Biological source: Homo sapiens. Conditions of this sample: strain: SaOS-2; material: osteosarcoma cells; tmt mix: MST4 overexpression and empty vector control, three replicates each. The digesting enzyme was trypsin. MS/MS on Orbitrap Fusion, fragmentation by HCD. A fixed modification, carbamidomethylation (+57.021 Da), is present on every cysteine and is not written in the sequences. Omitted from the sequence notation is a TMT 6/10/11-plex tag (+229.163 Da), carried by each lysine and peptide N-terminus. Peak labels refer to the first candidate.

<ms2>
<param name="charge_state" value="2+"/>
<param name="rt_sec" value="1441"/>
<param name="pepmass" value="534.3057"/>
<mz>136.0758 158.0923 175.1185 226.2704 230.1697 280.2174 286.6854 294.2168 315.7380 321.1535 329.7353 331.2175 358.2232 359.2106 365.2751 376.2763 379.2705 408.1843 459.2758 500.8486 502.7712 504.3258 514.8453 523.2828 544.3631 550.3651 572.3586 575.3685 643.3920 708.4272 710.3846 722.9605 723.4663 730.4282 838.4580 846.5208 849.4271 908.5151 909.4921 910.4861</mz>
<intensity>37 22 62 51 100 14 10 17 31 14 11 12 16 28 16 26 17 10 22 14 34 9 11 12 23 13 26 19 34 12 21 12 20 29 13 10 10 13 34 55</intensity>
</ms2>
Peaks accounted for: 175.1185 -> y1, 710.3846 -> y6, 459.2758 -> b2, 572.3586 -> b3, 643.3920 -> b4, 730.4282 -> b5, 158.0923 -> y1-NH3, 321.1535 -> y2-NH3, 408.1843 -> y3-NH3, 544.3631 -> a3, 136.0758 -> imm Y, 230.1697 -> intact tag
Assignment: QTLASYR (0.99)
Modifications: only the fixed ones; Molecular formula: C44[13C]4H79N12[15N]O14; Mass error: -0.5 ppm; Explained intensity: 43%; Source protein: Bromodomain adjacent to zinc finger domain protein 1A (BAZ1A, Q9NRL2); Location: 295-301; Precursor neutral mass: 1066.597 Da